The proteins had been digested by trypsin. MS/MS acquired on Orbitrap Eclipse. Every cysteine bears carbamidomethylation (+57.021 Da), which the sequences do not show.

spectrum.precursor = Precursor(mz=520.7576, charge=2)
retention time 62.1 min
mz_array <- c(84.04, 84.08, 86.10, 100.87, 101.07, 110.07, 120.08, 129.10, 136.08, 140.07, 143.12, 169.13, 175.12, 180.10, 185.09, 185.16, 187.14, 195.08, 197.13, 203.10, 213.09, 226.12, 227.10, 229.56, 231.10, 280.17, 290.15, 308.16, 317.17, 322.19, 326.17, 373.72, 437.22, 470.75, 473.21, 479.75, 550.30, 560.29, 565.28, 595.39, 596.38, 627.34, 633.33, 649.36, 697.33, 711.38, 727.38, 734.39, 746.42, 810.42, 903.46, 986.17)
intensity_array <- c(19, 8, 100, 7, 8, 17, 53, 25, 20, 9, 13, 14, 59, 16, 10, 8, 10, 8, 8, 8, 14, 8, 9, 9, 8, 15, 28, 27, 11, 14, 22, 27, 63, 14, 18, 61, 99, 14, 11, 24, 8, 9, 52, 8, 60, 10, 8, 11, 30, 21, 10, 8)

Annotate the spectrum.
y1 175.12
y2 290.15
y3 437.22
y4 550.30
y5 697.33
y6 810.42
b2 231.10
y5-CH4SO 633.33
y6-CH4SO 746.42
b2-H2O 213.09
b3-H2O 326.17
b4-H2O 473.21
a2 203.10
Imm-E-H2O 84.04
Imm-L/I 86.10
Imm-F 120.08

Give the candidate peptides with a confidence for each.
ETLM(ox)LFDR
Confidence: 99%

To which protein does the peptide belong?
Serine/threonine-protein phosphatase (TGME49_251850, S8GAA8), residues 680 to 687.